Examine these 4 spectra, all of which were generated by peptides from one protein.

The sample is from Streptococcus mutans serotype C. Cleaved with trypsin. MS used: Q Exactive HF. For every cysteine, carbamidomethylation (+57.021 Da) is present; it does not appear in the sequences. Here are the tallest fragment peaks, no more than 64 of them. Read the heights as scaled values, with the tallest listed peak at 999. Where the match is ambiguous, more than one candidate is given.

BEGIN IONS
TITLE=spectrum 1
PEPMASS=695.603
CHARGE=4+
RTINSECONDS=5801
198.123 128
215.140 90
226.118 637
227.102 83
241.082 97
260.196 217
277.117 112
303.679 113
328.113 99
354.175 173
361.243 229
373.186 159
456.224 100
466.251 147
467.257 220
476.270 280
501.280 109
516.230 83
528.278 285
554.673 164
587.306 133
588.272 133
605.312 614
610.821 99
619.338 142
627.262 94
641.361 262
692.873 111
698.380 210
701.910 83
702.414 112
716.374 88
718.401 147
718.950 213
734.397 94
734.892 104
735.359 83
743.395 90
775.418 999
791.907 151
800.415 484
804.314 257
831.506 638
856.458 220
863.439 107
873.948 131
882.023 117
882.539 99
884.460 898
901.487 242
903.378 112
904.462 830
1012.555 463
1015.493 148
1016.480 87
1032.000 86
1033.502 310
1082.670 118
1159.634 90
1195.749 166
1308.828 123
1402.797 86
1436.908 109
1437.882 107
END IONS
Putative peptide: LREELGWKPQFTNFEEGLEDTIK, very high
Fragment annotation: 260.196 = y2 | 361.243 = y3 | 476.270 = y4 | 605.312 = y5 | 718.401 = y6 | 775.418 = y7 | 904.462 = y8 | 1033.502 = y9 | 528.278 = b4 | 641.361 = b5 | 698.380 = b6 | 884.460 = b7 | 1012.555 = b8 | 619.338 = b10^2 | 692.873 = b11^2 | 743.395 = b12^2 | 800.415 = b13^2 | 873.948 = b14^2 | 587.306 = y5-18 | 1015.493 = y9-18 | 1016.480 = y9-17 | 610.821 = b10-17^2 | 791.907 = b13-17^2 | 198.123 = internal-PQ-28 | 215.140 = internal-TI | 226.118 = internal-PQ | 277.117 = internal-FE | 373.186 = internal-PQF | 501.280 = internal-KPQF | 588.272 = internal-PQFTN

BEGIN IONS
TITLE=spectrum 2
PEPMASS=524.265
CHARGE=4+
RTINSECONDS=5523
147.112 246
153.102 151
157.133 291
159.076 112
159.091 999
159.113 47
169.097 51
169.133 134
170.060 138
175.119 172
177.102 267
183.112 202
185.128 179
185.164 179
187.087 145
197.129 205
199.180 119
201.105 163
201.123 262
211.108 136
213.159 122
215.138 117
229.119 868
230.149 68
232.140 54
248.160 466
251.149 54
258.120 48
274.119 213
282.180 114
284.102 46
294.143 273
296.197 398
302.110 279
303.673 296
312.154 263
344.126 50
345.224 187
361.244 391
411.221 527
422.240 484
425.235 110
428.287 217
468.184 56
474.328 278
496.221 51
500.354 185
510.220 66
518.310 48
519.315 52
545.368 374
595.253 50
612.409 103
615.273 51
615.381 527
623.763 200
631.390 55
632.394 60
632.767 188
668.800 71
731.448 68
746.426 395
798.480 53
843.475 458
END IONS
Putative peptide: DWIHTNDHSTGVWAILTK, very high
Fragment annotation: 147.112 = y1 | 248.160 = y2 | 361.244 = y3 | 474.328 = y4 | 545.368 = y5 | 731.448 = y6 | 302.110 = b2 | 510.220 = b8^2 | 632.767 = b11^2 | 230.149 = y2-18 | 284.102 = b2-18 | 595.253 = b10-18^2 | 623.763 = b11-18^2 | 274.119 = a2 | 468.184 = internal-HTND | 159.091 = Imm-W

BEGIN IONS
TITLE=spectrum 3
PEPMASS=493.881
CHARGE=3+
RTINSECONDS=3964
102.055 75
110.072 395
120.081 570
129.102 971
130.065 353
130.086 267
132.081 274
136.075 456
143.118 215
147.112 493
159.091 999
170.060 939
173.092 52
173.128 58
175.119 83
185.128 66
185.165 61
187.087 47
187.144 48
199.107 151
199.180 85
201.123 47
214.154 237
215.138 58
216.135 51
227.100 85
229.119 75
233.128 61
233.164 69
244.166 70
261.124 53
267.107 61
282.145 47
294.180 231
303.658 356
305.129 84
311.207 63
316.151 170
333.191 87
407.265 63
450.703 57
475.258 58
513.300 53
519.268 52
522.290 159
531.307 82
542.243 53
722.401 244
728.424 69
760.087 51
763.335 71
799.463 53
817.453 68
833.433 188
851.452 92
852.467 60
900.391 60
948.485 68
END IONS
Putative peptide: WYTEHEDWWK, very high
Fragment annotation: 147.112 = y1 | 333.191 = y2 | 519.268 = y3 | 763.335 = y5 | 900.391 = y6 | 450.703 = y6^2 | 129.102 = y1-18 | 130.086 = y1-17 | 102.055 = Imm-E | 110.072 = Imm-H | 136.075 = Imm-Y | 159.091 = Imm-W
Probable second peptide in the scan: SKLTTPESLDLFK [z=3] - 216.135 = b2 | 294.180 = y2 | 407.265 = y3 | 522.290 = y4 | 531.307 = b5 | 722.401 = y6 | 851.452 = y7

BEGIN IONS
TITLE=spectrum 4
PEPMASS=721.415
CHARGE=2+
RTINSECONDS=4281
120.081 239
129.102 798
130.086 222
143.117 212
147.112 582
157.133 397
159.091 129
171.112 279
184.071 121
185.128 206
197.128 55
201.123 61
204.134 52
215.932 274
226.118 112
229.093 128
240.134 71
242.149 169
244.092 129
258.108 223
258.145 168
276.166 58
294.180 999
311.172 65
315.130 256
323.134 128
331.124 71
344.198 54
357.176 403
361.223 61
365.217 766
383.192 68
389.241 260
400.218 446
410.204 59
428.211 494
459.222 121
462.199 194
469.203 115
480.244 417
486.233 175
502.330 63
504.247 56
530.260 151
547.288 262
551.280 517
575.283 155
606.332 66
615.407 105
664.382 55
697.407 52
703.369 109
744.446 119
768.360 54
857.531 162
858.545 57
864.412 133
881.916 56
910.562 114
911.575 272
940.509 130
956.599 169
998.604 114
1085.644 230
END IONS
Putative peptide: NNKEVLELILEK, very high
Fragment annotation: 147.112 = y1 | 389.241 = y3 | 502.330 = y4 | 615.407 = y5 | 744.446 = y6 | 857.531 = y7 | 956.599 = y8 | 1085.644 = y9 | 229.093 = b2 | 486.233 = b4 | 940.509 = b8 | 129.102 = y1-18 | 130.086 = y1-17 | 258.145 = y2-18 | 469.203 = b4-17

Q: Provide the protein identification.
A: dTDP-glucose 4,6-dehydratase (rmlB, P95780).

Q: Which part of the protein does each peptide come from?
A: DWIHTNDHSTGVWAILTK (226-243), NNKEVLELILEK (259-270), LREELGWKPQFTNFEEGLEDTIK (298-320), WYTEHEDWWK (321-330).

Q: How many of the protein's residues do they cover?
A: Residue count: 63 covered of 348 total (18%).